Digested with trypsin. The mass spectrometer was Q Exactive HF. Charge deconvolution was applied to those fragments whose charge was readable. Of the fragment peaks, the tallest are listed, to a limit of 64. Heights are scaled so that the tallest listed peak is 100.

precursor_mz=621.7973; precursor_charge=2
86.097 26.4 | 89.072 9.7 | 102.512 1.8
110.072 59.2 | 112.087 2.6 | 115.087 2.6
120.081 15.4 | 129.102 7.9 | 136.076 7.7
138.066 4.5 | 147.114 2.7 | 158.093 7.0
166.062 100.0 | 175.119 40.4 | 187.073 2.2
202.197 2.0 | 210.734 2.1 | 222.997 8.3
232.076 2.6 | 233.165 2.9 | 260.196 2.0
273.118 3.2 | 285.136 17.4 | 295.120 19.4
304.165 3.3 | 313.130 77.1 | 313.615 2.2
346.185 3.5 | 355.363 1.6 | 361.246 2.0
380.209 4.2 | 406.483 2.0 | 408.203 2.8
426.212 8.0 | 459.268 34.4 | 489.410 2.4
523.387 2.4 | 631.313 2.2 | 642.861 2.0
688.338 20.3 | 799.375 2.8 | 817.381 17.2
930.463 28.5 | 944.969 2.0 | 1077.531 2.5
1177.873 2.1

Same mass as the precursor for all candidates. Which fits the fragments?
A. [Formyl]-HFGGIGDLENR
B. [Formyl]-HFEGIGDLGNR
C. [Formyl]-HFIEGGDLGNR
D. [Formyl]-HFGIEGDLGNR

The answer is C. Looking at matched b and y ions, we get 5 for A, 8 for B, 11 for C and 8 for D.

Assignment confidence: fairly high, 90%
Ion assignments: imm L/I at 86.097; imm H at 110.072; imm R-NH3 at 112.087; imm F at 120.081; a1 at 138.066; y1-NH3 at 158.093; b1 at 166.062; y1 at 175.119; EG internal at 187.073; a2 at 285.136; b2-H2O at 295.120; b2 at 313.130; y3 at 346.185; b3-H2O at 408.203; b3 at 426.212; y4 at 459.268; y6 at 631.313; y7 at 688.338; y8-H2O at 799.375; y8 at 817.381; y9 at 930.463; y10 at 1077.531